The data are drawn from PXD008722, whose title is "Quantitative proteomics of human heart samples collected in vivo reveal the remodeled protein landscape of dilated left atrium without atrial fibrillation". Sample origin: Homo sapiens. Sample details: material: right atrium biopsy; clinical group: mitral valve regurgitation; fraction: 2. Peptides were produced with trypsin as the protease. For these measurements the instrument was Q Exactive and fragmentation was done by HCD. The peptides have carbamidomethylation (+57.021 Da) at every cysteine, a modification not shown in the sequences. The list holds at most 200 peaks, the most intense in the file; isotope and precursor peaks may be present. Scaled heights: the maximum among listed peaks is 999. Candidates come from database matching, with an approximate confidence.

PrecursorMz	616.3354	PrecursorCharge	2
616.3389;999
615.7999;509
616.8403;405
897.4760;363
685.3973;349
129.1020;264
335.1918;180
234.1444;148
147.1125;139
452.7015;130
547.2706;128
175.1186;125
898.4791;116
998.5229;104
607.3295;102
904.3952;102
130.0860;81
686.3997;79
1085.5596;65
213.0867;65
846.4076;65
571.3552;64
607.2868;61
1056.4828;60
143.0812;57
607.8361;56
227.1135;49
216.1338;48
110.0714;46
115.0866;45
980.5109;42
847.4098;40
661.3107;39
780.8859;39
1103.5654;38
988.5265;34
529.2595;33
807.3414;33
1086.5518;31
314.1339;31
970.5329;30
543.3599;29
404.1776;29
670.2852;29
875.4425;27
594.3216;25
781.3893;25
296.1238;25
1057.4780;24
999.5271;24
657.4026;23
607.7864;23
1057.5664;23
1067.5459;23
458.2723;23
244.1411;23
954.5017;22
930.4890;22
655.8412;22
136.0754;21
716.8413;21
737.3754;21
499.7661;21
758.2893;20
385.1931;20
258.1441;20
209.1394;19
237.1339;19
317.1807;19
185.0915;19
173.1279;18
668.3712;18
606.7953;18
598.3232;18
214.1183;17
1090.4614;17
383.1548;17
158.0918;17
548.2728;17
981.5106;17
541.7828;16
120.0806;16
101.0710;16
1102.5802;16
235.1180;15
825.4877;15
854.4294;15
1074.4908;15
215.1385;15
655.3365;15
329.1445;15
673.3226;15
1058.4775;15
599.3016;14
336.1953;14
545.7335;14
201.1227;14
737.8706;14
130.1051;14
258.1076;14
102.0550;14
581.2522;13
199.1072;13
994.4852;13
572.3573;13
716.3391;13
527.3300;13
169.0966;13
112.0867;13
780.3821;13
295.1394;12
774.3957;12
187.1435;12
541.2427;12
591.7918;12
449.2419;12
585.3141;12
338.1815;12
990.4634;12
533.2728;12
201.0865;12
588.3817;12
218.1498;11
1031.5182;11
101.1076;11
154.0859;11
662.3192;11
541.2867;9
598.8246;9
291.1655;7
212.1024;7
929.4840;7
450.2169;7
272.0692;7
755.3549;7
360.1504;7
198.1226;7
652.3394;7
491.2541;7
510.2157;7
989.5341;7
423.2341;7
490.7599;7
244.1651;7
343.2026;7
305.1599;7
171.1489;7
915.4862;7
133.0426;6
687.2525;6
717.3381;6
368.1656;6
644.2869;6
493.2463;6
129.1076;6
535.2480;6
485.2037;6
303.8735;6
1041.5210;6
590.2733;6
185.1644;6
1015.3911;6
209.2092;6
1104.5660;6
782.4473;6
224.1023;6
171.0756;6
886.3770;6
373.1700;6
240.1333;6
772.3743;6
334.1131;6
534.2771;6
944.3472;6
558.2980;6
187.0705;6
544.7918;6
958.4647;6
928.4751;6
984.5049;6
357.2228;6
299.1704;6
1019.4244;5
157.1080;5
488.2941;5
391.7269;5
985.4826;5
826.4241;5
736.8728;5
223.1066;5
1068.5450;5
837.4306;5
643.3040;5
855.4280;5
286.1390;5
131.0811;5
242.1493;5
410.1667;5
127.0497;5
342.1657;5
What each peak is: 147.1125 y1 +K, 234.1444 y2 +S, 335.1918 y3 +T, 450.2169 y4 +D, 547.2706 y5 +P, 661.3107 y6 +N, 774.3957 y7 +I, 875.4425 y8 +T, 988.5265 y9 +I, 244.1411 b2 +SR, 357.2228 b3 +I, 458.2723 b4 +T, 571.3552 b5 +I, 685.3973 b6 +N, 343.2026 b6++, 782.4473 b7 +P, 391.7269 b7++, 897.4760 b8 +D, 449.2419 b8++, 998.5229 b9 +T, 499.7661 b9++, 1085.5596 b10 +S, 129.1020 y1-H2O, 130.0860 y1-NH3, 216.1338 y2-H2O, 317.1807 y3-H2O, 529.2595 y5-H2O, 643.3040 y6-H2O, 644.2869 y6-NH3, 227.1135 b2-NH3, 668.3712 b6-NH3, 980.5109 b9-H2O, 490.7599 b9-H2O++, 491.2541 b9-NH3++, 1067.5459 b10-H2O, 543.3599 a5, 657.4026 a6, 970.5329 a9, 1057.5664 a10, 607.3295 parent-H2O++, 185.0915 internal-PD-CO, 187.1435 internal-IT-CO, 212.1024 internal-NP, 213.0867 internal-PD, 215.1385 internal-IT, 296.1238 internal-PDT-H2O, 314.1339 internal-PDT, 101.1076 imm K, 112.0867 imm R-NH3, 130.1051 y1-H2O isotope, 336.1953 y3 isotope, 548.2728 y5 isotope, 572.3573 b5 isotope, 607.8361 parent-H2O++ isotope, 662.3192 y6 isotope, 686.3997 b6 isotope, 898.4791 b8 isotope, 981.5106 b9-H2O isotope, 989.5341 y9 isotope, 999.5271 b9 isotope, 1068.5450 b10-H2O isotope
Interpretation: SRITINPDTSK
Assignment confidence: secure
Share of listed intensity explained: 43% | Bonds covered: 9 of 10 | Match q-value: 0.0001 | Precursor neutral mass: 1230.656 Da